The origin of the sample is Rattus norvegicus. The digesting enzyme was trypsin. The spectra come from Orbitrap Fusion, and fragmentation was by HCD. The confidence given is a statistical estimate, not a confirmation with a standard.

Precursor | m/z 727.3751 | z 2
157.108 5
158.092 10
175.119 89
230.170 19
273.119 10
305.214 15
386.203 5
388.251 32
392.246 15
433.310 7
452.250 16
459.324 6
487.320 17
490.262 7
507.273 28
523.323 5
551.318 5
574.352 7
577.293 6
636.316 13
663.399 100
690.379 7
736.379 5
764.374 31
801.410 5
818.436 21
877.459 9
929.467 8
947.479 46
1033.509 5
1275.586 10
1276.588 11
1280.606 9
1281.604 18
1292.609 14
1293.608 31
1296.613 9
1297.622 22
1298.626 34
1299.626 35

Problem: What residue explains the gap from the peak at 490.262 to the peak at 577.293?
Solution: Gap 87.031: serine (S), residue mass 87.032.

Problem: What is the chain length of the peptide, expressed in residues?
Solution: Number of residues: 10.

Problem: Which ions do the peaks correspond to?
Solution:
- 175.119: y1 +R
- 490.262: y4 +SLD
- 577.293: y5 +S
- 690.379: y6 +L
- 818.436: y7 +Q
- 947.479: y8 +E
- 392.246: b1 +[TMTpro]-S
- 507.273: b2 +D
- 636.316: b3 +E
- 764.374: b4 +Q
- 877.459: b5 +L
- 157.108: y1-H2O
- 158.092: y1-NH3
- 273.119: y2-NH3
- 386.203: y3-NH3
- 801.410: y7-NH3
- 929.467: y8-H2O
- 1033.509: b7-H2O
- 736.379: a4
- 305.214: tag ion

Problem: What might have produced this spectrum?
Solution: [TMTpro]-SDEQLSSLDR
How sure: very high

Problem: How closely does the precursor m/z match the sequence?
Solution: The error is -1.7 ppm, given a calculated m/z of 727.3763.

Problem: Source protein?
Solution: CRK SH3-binding GNRP (Rapgef1, F1M8L9), residues 375 to 384; the same sequence is also encoded elsewhere (other genes: 1).

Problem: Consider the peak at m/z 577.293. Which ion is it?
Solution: The peak at m/z 577.293 comes from y5, that is, the last 5 residues (SSLDR), charge 1+.

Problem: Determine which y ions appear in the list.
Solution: y1, y4, y5, y6, y7 and y8.